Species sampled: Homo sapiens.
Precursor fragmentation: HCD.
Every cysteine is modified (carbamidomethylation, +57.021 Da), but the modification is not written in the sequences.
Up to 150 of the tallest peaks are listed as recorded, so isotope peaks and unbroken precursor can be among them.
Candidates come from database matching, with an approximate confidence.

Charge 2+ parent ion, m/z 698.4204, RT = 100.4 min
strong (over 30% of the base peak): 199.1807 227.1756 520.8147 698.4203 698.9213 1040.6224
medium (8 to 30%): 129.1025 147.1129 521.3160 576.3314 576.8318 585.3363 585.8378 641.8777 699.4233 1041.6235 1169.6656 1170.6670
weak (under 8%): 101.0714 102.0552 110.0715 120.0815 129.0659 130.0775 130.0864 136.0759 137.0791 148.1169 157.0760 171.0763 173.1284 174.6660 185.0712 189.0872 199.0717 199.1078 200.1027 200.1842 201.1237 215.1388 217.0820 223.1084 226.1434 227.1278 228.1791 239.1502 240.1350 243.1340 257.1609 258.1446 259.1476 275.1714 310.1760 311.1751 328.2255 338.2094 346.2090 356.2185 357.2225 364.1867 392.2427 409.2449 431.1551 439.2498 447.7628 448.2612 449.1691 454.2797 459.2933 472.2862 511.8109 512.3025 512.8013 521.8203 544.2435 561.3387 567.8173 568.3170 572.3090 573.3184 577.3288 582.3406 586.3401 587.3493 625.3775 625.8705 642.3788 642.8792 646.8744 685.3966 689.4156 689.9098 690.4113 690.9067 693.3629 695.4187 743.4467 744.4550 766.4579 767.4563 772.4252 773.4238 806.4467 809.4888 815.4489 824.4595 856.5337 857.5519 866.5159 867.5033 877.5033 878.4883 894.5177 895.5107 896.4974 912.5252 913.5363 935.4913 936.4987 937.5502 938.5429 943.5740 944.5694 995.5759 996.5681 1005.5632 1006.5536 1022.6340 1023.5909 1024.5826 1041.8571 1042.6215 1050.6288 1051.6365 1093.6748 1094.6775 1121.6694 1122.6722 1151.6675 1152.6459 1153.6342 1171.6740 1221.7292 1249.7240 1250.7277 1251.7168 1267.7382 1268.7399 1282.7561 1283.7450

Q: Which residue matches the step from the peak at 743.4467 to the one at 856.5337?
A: The gap comes to 113.0870. The residue that fits is leucine or isoleucine (L/I), residue mass 113.0841.

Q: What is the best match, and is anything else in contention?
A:
- IIEPSLRQLAQK - 0.99

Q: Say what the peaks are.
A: [(147.1129, "y(1)"), (275.1714, "y(2)"), (346.2090, "y(3)"), (459.2933, "y(4)"), (587.3493, "y(5)"), (743.4467, "y(6)"), (856.5337, "y(7)"), (943.5740, "y(8)"), (472.2862, "y(8)^2"), (1040.6224, "y(9)"), (520.8147, "y(9)^2"), (1169.6656, "y(10)"), (585.3363, "y(10)^2"), (1282.7561, "y(11)"), (641.8777, "y(11)^2"), (227.1756, "b(2)"), (356.2185, "b(3)"), (809.4888, "b(7)"), (937.5502, "b(8)"), (1050.6288, "b(9)"), (1121.6694, "b(10)"), (561.3387, "b(10)^2"), (1249.7240, "b(11)"), (129.1025, "y(1)-18"), (130.0864, "y(1)-17"), (257.1609, "y(2)-18"), (258.1446, "y(2)-17"), (1023.5909, "y(9)-17"), (511.8109, "y(9)-18^2"), (512.3025, "y(9)-17^2"), (1152.6459, "y(10)-17"), (576.3314, "y(10)-18^2"), (338.2094, "b(3)-18"), (199.1807, "a(2)"), (328.2255, "a(3)"), (1022.6340, "a(9)"), (1093.6748, "a(10)"), (1221.7292, "a(11)"), (689.4156, "prec-18^2"), (689.9098, "prec-17^2"), (698.4203, "prec^2"), (173.1284, "internal-SL-28"), (200.1027, "internal-AQ"), (201.1237, "internal-SL"), (215.1388, "internal-IE-28"), (243.1340, "internal-IE"), (357.2225, "internal-SLR"), (454.2797, "internal-PSLR"), (582.3406, "internal-PSLRQ"), (695.4187, "internal-PSLRQL"), (101.0714, "imm. Q"), (102.0552, "imm. E"), (148.1169, "y(1) isotope"), (200.1842, "a(2) isotope"), (228.1791, "b(2) isotope"), (259.1476, "y(2)-17 isotope"), (512.8013, "y(9)-17^2 isotope"), (521.3160, "y(9)^2 isotope"), (521.8203, "y(9)^2 2nd isotope"), (576.8318, "y(10)-18^2 isotope"), (577.3288, "y(10)-18^2 2nd isotope"), (585.8378, "y(10)^2 isotope"), (586.3401, "y(10)^2 2nd isotope"), (642.3788, "y(11)^2 isotope"), (642.8792, "y(11)^2 2nd isotope"), (690.4113, "prec-17^2 isotope"), (690.9067, "prec-17^2 2nd isotope"), (698.9213, "prec^2 isotope"), (699.4233, "prec^2 2nd isotope"), (744.4550, "y(6) isotope"), (944.5694, "y(8) isotope"), (1041.6235, "y(9) isotope"), (1042.6215, "y(9) 2nd isotope"), (1051.6365, "b(9) isotope"), (1094.6775, "a(10) isotope"), (1122.6722, "b(10) isotope"), (1170.6670, "y(10) isotope"), (1171.6740, "y(10) 2nd isotope"), (1250.7277, "b(11) isotope")]

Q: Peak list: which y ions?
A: y1, y2, y3, y4, y5, y6, y7, y8, y9, y10 and y11.

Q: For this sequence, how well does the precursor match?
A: The calculated m/z equals 698.4196; accordingly, the error equals +1.2 ppm.

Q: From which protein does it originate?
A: Ubiquitin-ribosomal protein eL40 fusion protein (UBA52, P62987), residues 77 to 88.